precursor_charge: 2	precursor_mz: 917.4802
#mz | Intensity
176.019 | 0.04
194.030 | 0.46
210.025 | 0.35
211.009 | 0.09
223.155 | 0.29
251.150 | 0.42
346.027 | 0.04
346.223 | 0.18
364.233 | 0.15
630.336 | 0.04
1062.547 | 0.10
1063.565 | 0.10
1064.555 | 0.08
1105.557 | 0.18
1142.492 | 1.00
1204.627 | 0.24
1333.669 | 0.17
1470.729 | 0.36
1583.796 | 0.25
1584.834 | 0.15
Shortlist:
- HIIHEVTSPQAFEGLR (90%)
Mods: none
Precursor error: -4.1 ppm
Bonds covered: 5 of 15
Stretches of unproven order: H1-I2, T7-R16
Peak annotations: y10 (1105.557), y11 (1204.627), y12 (1333.669), y13 (1470.729), b2 (251.150), b3 (364.233), b5 (630.336), b3-H2O (346.223), a2 (223.155)

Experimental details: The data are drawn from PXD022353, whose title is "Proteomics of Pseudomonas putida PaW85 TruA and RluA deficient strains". In terms of species, the sample is from Pseudomonas putida KT2440. Conditions of this sample: strain: PaW85 (KT2440 isogenic); material: whole cells; genotype: rluA deletion; medium: M9 glucose + casamino acids; time: mid-log phase. The peptides come from proteins digested with trypsin. Measured on LTQ Orbitrap XL.